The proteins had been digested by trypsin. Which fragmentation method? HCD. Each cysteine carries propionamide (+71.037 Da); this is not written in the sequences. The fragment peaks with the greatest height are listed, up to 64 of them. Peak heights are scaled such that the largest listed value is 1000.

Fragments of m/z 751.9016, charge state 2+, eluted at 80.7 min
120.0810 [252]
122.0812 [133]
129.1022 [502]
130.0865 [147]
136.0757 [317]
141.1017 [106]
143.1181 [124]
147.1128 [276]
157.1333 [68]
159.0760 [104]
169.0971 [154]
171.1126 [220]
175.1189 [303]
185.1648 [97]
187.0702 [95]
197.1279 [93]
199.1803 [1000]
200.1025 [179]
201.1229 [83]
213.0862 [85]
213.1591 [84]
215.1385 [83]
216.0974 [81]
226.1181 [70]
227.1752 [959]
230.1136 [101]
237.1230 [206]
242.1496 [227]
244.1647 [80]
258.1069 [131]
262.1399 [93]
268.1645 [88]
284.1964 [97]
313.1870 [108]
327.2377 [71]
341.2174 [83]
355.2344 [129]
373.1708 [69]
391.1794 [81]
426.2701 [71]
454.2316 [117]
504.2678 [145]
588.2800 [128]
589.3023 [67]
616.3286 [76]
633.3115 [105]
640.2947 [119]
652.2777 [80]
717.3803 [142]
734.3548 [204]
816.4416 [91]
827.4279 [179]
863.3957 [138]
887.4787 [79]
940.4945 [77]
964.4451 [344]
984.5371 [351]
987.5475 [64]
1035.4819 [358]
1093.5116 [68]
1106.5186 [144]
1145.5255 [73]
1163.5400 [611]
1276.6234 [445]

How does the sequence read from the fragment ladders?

Precursor record: m/z 751.9016 | charge 2+ | neutral mass 1501.789 Da.

Start at 19.018 (water plus a proton) and follow the y series from the C-terminus:
y1 147.1128: +128.0950 = K
y2 262.1399: +115.0271 = D
y3 391.1794: +129.0395 = E
y4 504.2678: +113.0884 = L/I
y5 633.3115: +129.0437 = E
y6 734.3548: +101.0433 = T
y7 863.3957: +129.0409 = E
y8 964.4451: +101.0494 = T
y9 1035.4819: +71.0368 = A
y10 1106.5186: +71.0367 = A
y11 1163.5400: +57.0214 = G
y12 1276.6234: +113.0834 = L/I
What remains between the final y ion and the whole peptide (MH+)? 226.17 = maybe L/I + L/I

That gives (226.17 Da)LGAATETELEDK; these steps do not settle the rest. L stands for leucine or isoleucine, which have the same mass.

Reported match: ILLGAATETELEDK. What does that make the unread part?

226.17: IL, 226.168 by calculation
Calculated mass 1501.788 Da; observed 1501.789 Da.

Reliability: firm
Identified fragments: 199.1803 [a2], 227.1752 [b2], 1163.5400 [y11], 129.1022 [y1-H2O], 1276.6234 [y12], 1035.4819 [y9], 964.4451 [y8], 147.1128 [y1], 242.1496 [internal LGA], 171.1126 [internal LG], 734.3548 [y6], 200.1025 [internal GAA], 130.0865 [y1-NH3], 504.2678 [y4], 1106.5186 [y10], 863.3957 [y7], 355.2344 [internal LLGA], 143.1181 [internal LG-CO], 313.1870 [internal LGAA], 633.3115 [y5], 284.1964 [internal LLG], 262.1399 [y2], 391.1794 [y3], 1145.5255 [y11-H2O], 373.1708 [y3-H2O]